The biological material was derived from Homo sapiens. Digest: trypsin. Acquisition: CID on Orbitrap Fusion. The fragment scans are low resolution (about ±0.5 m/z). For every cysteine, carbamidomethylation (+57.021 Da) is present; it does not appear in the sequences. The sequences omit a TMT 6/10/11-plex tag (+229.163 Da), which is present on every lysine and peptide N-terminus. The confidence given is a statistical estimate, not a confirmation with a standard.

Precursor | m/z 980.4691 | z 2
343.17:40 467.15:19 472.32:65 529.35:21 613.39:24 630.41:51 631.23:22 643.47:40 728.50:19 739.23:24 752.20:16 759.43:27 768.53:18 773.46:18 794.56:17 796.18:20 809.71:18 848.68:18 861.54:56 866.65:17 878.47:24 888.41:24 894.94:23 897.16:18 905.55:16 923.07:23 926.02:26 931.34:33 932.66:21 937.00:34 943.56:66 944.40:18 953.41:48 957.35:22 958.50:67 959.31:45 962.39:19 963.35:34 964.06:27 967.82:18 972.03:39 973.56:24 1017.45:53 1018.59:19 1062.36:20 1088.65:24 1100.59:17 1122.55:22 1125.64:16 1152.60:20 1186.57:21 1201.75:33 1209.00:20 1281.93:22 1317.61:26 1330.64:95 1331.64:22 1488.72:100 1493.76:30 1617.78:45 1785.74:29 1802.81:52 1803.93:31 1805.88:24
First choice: LEGNMNEALEYYER - secure, 99%
Mass error: -0.5 ppm | Matched intensity: 48% | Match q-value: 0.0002 | Neutral mass: 1958.924 Da | Order not fixed by the main ion series: Y12-E13
Annotation: b1 (343.17), y3 (467.15), b2 (472.32), b3 (529.35), y4-NH3 (613.39), y4 (630.41), y4 isotope (631.23), b4 (643.47), y5 (759.43), y13++ (809.71), b6 (888.41), y7 (943.56), y7 isotope (944.40), b7 (1017.45), b7 isotope (1018.59), b8 (1088.65), y9 (1186.57), b9 (1201.75), y10 (1317.61), b10 (1330.64), b10 isotope (1331.64), y12 (1488.72), b11 (1493.76), y13 (1617.78), b13 (1785.74)